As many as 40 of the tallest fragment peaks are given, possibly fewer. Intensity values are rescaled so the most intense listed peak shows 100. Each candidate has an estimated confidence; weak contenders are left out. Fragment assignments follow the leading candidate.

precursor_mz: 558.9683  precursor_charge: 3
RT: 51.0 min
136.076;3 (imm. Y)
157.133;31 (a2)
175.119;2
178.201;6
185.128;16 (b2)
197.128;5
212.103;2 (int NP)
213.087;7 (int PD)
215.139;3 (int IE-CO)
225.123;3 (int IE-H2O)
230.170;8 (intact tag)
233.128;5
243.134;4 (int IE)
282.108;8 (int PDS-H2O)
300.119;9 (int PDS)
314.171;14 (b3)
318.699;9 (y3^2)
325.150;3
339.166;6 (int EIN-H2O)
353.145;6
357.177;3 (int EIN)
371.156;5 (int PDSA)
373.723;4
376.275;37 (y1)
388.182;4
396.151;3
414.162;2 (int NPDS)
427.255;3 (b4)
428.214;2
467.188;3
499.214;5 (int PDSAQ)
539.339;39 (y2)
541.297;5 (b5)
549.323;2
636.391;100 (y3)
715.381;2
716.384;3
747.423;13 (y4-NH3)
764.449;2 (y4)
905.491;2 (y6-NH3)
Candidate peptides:
* AIEINPDSAQPYK[TMT6plex]: 0.99
Modifications: a TMT 6/10/11-plex tag on K13
Formula: C72[13C]4H120N17[15N]O24
Calculated mass: 1673.8827 Da
Mass error: +0.2 ppm
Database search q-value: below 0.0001
Source protein: Hsc70-interacting protein (St13, Q99L47)
Species: Mus musculus
Order taken from the database: A1-I2, P6-A9

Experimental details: Source species: Mus musculus. Sample conditions: run type: fraction series; material: liver; genotype: Hlcs floxed; time: 24 h fasted; tmt mix: eGFP-injected control and iCre-injected Hlcs liver knockout; fraction: 20. Protein cleavage by trypsin. The mass spectrometer used was Orbitrap Fusion Lumos, with HCD as the fragmentation method.